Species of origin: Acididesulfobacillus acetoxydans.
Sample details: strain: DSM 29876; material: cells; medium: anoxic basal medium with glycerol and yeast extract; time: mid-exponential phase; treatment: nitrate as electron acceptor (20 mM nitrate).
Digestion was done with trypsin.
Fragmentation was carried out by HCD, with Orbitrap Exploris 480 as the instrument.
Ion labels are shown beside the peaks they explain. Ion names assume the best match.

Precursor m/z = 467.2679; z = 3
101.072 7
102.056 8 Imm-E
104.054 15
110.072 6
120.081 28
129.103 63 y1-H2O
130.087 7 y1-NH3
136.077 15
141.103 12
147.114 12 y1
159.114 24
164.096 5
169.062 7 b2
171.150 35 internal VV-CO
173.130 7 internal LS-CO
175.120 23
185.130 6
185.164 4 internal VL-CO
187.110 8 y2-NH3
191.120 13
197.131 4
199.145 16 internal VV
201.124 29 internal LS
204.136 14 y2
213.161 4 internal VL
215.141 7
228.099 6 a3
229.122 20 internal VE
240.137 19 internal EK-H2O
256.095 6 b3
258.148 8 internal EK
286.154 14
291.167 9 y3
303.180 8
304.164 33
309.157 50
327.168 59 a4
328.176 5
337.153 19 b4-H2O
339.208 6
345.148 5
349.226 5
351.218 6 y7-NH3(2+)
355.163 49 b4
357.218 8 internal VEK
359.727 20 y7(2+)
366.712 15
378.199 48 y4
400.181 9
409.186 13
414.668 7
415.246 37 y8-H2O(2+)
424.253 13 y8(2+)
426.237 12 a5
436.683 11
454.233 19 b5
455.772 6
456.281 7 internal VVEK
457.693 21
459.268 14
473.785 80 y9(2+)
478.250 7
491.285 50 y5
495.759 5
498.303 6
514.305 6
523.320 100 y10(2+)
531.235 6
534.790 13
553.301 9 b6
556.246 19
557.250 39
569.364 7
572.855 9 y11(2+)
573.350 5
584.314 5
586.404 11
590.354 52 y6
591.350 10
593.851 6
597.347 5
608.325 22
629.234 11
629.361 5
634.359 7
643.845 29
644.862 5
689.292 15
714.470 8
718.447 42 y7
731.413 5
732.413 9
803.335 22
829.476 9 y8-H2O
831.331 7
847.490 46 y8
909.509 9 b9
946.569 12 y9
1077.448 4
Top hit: (pyro)-EGSVVVEKVLSSGK, 0.75; another sequence or form, 0.25